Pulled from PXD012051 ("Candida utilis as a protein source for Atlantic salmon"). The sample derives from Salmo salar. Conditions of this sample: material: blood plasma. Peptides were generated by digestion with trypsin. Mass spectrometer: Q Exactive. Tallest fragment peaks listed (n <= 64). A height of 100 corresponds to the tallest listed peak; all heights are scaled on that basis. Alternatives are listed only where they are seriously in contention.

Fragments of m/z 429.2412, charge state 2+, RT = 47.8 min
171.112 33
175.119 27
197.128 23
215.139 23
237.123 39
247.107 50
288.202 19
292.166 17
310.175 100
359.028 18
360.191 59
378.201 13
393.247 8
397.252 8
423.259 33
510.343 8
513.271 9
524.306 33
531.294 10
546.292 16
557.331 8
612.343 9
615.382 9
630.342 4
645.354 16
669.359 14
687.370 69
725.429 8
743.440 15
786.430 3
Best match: AVYTLYK, probability 0.99
PTMs: none; Molecular formula: C42H64N8O11; Precursor error: -1.9 ppm; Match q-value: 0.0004; Residues the ladder does not order: Y6-K7
Fragment annotation:
y2	310.175
y3	423.259
y4	524.306
y5	687.370
y6	786.430
b2	171.112
y2-H2O	292.166
y5-H2O	669.359
int TL-H2O	197.128
int TL	215.139
int YTL-H2O	360.191
int YTL	378.201